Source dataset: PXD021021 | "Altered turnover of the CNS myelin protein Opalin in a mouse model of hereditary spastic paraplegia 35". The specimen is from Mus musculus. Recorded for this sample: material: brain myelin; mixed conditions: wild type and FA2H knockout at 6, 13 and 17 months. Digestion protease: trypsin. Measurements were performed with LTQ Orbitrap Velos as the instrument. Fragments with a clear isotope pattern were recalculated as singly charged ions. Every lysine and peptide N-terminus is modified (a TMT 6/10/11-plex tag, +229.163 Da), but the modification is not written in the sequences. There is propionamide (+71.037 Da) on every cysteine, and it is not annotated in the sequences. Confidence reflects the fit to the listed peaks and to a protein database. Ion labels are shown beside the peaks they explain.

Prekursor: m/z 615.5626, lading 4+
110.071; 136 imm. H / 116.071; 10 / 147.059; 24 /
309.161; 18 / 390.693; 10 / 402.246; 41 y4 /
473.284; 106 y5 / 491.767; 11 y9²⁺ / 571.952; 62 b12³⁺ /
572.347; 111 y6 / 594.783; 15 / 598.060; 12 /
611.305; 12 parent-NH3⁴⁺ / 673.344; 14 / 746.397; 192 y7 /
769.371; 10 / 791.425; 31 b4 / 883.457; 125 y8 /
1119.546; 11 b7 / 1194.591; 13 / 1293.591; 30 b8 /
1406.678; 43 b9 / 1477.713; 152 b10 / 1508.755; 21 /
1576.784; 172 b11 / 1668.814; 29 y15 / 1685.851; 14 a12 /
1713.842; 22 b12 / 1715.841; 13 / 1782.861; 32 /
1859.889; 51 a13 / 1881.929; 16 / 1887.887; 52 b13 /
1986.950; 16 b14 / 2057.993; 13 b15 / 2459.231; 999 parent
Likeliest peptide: FREEPGCCIAVHCVAGLGR (99%)
Modifications: only the fixed ones
Chemical formula: C102[13C]4H172N31[15N]O29S3
Share of listed intensity explained: 92%
Protein's organism: Mus musculus